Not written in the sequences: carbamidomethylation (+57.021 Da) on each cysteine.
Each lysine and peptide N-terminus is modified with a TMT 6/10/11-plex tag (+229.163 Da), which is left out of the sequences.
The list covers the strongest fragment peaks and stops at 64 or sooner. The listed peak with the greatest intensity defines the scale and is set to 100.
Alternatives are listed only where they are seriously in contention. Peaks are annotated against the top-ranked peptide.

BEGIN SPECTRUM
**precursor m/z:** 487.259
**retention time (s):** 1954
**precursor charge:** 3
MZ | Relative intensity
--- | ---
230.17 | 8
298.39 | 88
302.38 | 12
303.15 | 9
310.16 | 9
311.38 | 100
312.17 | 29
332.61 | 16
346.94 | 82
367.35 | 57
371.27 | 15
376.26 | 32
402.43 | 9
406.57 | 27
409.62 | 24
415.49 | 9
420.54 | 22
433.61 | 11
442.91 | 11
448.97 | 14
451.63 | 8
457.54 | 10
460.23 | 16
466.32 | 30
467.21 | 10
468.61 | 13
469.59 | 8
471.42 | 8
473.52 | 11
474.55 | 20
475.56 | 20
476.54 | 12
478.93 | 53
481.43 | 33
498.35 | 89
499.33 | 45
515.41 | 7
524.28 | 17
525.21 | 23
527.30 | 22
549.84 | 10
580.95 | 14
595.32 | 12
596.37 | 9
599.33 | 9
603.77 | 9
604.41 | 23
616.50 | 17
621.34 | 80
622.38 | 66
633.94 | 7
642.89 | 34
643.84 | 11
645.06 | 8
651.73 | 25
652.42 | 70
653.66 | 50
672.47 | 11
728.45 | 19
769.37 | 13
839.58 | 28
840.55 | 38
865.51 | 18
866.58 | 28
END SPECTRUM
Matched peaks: 311.38 [y5 2+] | 346.94 [b6 2+] | 420.54 [b7 2+] | 433.61 [y7 2+] | 481.43 [p-H2O 3+] | 498.35 [b4] | 524.28 [y4] | 595.32 [b5] | 621.34 [y5] | 839.58 [b7] | 865.51 [y7]
Top candidate: GGPGPPFPPDHR
Posterior probability: 0.99
Formula: C64[13C]4H99N18[15N]O17
Matched intensity: 30%
Bond coverage: 5 of 11
Protein match: pre-mRNA 3' end processing protein WDR33 (WDR33, Q9C0J8)
Location: 1048-1059
Species: Homo sapiens
Neutral mass: 1458.755 Da

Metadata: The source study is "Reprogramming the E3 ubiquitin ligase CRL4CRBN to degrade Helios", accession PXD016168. The sample originates from Homo sapiens. Digested with trypsin. The mass spectrometer used was Orbitrap Fusion Lumos, with CID as the fragmentation method. The fragment scans are low resolution (about ±0.5 m/z).